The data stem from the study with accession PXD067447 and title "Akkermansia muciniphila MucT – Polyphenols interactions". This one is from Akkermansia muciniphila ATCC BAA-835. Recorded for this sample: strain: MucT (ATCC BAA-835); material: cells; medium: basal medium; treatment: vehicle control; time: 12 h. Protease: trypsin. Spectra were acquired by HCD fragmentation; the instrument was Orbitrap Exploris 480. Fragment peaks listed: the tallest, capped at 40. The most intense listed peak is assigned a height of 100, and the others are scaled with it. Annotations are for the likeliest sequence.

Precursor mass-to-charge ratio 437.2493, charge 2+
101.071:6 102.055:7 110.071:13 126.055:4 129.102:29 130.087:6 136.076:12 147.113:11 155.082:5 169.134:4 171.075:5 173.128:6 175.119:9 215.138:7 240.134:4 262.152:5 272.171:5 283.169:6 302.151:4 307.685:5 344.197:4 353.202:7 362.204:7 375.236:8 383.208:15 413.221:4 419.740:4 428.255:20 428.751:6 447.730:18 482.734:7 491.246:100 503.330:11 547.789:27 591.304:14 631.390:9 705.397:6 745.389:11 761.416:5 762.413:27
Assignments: -
Match: unknown